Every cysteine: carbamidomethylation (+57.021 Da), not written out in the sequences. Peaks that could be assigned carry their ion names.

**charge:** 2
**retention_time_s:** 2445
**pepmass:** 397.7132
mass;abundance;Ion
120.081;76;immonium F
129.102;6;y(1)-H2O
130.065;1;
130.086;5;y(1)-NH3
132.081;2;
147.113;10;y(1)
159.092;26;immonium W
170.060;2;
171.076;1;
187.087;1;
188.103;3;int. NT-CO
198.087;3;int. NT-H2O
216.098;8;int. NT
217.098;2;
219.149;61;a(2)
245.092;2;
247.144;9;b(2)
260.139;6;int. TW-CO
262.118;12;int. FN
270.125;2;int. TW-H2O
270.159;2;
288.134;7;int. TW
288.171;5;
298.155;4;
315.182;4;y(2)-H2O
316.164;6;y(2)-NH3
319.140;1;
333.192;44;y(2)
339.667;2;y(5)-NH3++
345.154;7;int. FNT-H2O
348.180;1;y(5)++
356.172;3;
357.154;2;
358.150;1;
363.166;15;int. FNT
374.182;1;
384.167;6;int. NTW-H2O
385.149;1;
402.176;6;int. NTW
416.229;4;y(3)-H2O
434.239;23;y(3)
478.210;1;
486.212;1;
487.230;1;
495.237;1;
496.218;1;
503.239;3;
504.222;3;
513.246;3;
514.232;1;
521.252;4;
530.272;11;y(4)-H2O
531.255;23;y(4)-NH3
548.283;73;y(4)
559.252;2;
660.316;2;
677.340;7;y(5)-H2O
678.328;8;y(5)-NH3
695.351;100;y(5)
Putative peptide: VFNTWK, firm
Modifications: none; Error: -0.5 ppm; Measured neutral mass: 793.412 Da; Stretches of unproven order: none

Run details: The material is from Homo sapiens. Fragmentation was done with HCD.